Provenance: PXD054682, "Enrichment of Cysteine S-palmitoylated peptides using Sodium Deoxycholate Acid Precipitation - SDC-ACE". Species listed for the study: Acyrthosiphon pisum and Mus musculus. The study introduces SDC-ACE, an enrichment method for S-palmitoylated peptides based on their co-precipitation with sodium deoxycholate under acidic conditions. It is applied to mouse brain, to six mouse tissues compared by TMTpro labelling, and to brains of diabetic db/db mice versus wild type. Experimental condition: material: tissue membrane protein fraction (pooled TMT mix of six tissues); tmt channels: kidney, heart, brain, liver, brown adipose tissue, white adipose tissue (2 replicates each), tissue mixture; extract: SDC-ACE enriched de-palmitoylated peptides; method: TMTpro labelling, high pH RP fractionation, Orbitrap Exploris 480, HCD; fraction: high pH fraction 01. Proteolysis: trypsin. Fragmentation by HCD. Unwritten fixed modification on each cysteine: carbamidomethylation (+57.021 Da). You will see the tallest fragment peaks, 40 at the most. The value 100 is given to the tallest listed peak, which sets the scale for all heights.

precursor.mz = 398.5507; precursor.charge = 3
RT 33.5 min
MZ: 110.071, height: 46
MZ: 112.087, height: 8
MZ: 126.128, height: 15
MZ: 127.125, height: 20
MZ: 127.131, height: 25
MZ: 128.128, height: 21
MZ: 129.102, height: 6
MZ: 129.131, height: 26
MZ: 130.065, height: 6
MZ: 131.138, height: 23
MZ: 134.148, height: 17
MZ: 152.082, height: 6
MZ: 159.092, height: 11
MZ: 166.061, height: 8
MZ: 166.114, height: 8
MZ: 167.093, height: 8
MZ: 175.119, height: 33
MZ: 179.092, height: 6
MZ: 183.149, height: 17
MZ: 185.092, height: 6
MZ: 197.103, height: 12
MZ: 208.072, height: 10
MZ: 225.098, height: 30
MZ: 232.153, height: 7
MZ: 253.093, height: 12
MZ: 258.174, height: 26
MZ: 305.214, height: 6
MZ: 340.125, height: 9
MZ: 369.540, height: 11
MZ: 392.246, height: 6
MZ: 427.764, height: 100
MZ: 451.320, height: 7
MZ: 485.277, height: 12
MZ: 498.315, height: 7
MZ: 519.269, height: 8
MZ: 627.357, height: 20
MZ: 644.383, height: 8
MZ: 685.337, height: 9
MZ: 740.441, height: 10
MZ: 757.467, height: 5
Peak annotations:
ion	m/z
y1 +R	175.119
y4²⁺ +ARL	258.174
y5 +E	644.383
y6 +I	757.467
y7²⁺ +P	427.764
y8²⁺ +D	485.277
y9³⁺ +H	369.540
b2 +SH	225.098
b3 +D	340.125
y4-NH3	498.315
y5-NH3	627.357
y6-NH3	740.441
a2	197.103
int. HD	253.093
immonium H	110.071
immonium R-NH3	112.087
What it could be:
1. SHDPIEARLR (secure, 99%)
Molecular formula: C50H84N18O16; Backbone bonds with an ion: 7 of 9; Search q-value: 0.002; Species: Mus musculus; Measured neutral mass: 1192.630 Da